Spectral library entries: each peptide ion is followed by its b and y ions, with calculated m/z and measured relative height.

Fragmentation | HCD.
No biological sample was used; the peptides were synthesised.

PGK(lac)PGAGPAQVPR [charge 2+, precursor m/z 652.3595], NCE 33
155.081	2	b2
175.119	22	y1
272.172	13	y2
355.198	43	b3
475.264	9	y10 2+
575.322	2	y11 2+
580.309	3	b6
667.389	5	y6
724.410	9	y7
795.447	4	y8
805.420	3	b9
852.469	9	y9
949.521	100	y10
1206.659	4	y12

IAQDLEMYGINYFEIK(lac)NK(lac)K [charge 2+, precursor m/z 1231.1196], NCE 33
147.113	21	y1
185.128	22	b2
347.229	29	y2
428.214	56	b4
461.272	36	y3
661.388	100	y4
774.472	26	y5
801.381	16	b7
903.515	22	y6
1050.583	17	y7
1327.689	26	y9
1497.795	29	y11

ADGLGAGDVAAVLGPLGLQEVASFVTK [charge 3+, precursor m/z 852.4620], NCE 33
147.113	100	y1
187.071	23	b2
244.093	58	b3
248.160	34	y2
347.229	43	y3
357.177	61	b4
414.198	98	b5
485.235	61	b6
581.329	29	y5
652.366	30	y6
751.435	29	y7
827.389	21	b10
829.480	96	y16 2+
880.477	25	y8
997.495	38	b12
1008.536	70	y9
1071.594	42	y22 2+
1110.579	27	b13
1178.642	57	y11
1445.800	26	y14

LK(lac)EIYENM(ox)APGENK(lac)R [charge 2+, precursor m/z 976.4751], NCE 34
175.119	34	y1
314.207	56	b2
375.235	8	y2
443.250	87	b3
489.278	13	y3
556.334	7	b4
675.342	9	y5
755.354	14	y12 2+
772.395	100	y6
843.432	35	y7
990.467	13	y8
1104.510	19	y9
1233.553	18	y10
1396.616	32	y11
1509.700	10	y12
1638.743	9	y13

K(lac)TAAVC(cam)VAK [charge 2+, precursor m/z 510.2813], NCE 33
147.113	57	y1
218.150	73	y2
272.160	4	b5 2+
302.171	100	b2
317.218	52	y3
373.208	58	b3
444.245	28	b4
543.314	24	b5
703.344	2	b6

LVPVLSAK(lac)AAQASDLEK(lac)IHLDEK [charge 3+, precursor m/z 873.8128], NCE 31
147.113	49	y1
213.160	57	b2
276.155	71	y2
310.213	100	b3
391.182	43	y3
409.281	16	b4
504.266	46	y4
542.288	23	y8 2+
598.830	13	y9 2+
609.397	1	b6
641.325	42	y5
656.343	3	y10 2+
699.859	16	y11 2+
754.409	36	y6
834.926	12	y14 2+
870.444	20	y15 2+
880.550	8	b8
954.525	61	y7
970.502	34	y16 2+
1006.021	38	y17 2+
1049.537	45	y18 2+
1083.568	18	y8
1106.079	37	y19 2+
1196.652	24	y9
1311.679	41	y10
1398.711	40	y11
1469.748	29	y12
1597.807	9	y13
1668.844	9	y14

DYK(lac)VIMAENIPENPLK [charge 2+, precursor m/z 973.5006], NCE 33
147.113	10	y1
260.197	8	y2
279.098	5	b2
357.250	26	y3
471.293	11	y4
479.214	100	b3
578.282	27	b4
691.366	11	b5
697.388	81	y6
810.472	6	y7
924.515	12	y8
1053.557	22	y9
1124.595	19	y10
1255.635	29	y11
1368.719	28	y12
1467.788	15	y13

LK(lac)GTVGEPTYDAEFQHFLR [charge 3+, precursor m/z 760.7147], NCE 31
175.119	75	y1
286.669	1	y4 2+
288.203	37	y2
314.207	39	b2
371.229	20	b3
379.208	4	b7 2+
435.271	6	y3
472.277	12	b4
524.272	7	y8 2+
571.345	7	b5
572.330	27	y4
581.786	27	y9 2+
663.317	16	y10 2+
700.389	10	y5
713.841	3	y11 2+
757.409	2	b7
762.367	100	y12 2+
826.889	8	y13 2+
847.457	12	y6
854.462	2	b8
855.400	23	y14 2+
904.934	1	y15 2+
955.458	4	y16 2+
955.509	6	b9
976.500	13	y7
983.968	6	y17 2+
1047.537	11	y8
1053.513	1	b18 2+
1118.573	1	b10
1162.564	40	y9
1233.600	4	b11
1325.627	6	y10
1426.675	2	y11
1523.728	42	y12
1709.792	10	y14